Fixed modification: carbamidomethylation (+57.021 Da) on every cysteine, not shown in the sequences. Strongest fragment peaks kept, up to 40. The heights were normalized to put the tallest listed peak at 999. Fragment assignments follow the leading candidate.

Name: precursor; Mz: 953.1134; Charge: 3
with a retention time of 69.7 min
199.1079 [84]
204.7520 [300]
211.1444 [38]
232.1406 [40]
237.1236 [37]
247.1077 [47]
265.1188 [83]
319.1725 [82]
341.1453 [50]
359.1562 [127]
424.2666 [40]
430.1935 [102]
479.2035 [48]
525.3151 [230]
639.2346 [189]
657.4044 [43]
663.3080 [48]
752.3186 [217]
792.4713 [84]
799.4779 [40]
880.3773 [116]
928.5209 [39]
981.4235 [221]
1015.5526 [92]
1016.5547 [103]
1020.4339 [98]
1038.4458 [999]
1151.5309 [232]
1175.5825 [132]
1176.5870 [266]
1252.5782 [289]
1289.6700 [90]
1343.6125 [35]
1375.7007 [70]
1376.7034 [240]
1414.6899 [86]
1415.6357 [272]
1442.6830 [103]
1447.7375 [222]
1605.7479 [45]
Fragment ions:
- 232.1406: y2 +GR
- 319.1725: y3 +S
- 479.2035: y4 +C
- 639.2346: y5 +C
- 752.3186: y6 +L
- 880.3773: y7 +Q
- 981.4235: y8 +T
- 1038.4458: y9 +G
- 1151.5309: y10 +I
- 1252.5782: y11 +T
- 1415.6357: y12 +Y
- 199.1079: b2 +TP
- 525.3151: b5 +LGR
- 792.4713: b8 +PGL
- 1343.6125: b13
- 1442.6830: b14 +V
- 1605.7479: b15 +Y
- 1020.4339: y9-18
- 663.3080: b13-18(2+)
- 1414.6899: a14
- 211.1444: internal-PL
- 237.1236: internal-YT-28
- 247.1077: internal-YT-18
- 265.1188: internal-YT
- 424.2666: internal-PLGR
Possible sequences:
- TPLGRPGLCCGSSVYTIGTQLCCSGR [99%]
Formula: C116H193N37O39S4; Calculated monoisotopic mass: 2856.3139 Da; Precursor mass error: +1.6 ppm; Intensity explained: 66%; Bond coverage: 15 of 25; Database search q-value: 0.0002; Observed mass: 2856.318 Da; Stretches of unproven order: T1-P2, L3-R5, P6-L8, C9-S13, G25-R26

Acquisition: Digestion of the proteins employed trypsin. Acquisition instrument: Q Exactive.